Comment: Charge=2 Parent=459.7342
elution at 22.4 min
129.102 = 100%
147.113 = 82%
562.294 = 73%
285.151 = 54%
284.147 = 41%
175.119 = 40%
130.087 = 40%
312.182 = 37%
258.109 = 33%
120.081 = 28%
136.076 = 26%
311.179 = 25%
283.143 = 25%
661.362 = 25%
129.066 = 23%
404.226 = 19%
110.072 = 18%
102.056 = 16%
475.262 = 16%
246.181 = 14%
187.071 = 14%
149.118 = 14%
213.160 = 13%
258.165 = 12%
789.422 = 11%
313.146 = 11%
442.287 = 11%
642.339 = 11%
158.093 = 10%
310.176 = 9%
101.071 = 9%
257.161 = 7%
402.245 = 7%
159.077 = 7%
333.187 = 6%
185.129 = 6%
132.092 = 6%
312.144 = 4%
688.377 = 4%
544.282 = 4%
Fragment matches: 175.119 = y1+ +R, 333.187 = y3+ +TG, 404.226 = y4+ +A, 475.262 = y5+ +A, 562.294 = y6+ +S, 661.362 = y7+ +V, 129.066 = b2+ +AG, 258.109 = b3+ +E, 158.093 = y1-NH3+, 544.282 = y6-H2O+, 101.071 = a2+, 102.056 = imm(E)
Rank 1: AGEVSAATGR
Chance of being right: 99%
Precursor error: -3.1 ppm
Explained intensity: 30%
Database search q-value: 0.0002
From protein: Cytochrome P450 7B1 (CYP7B1, O75881)
Organism: Homo sapiens
Order not shown by the fragments: A1-G2, T8-G9

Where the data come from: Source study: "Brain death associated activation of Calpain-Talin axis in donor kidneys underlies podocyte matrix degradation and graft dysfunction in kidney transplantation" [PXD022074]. Source organism: Homo sapiens. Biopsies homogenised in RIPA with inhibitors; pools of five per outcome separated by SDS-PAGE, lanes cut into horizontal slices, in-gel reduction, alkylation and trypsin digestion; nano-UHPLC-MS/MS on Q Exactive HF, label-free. Sample conditions: run type: fraction series; material: kidney cortex biopsy, pooled; fraction: gel slice 13. The proteins were cleaved with trypsin. Measurements were performed with Q Exactive HF as the instrument.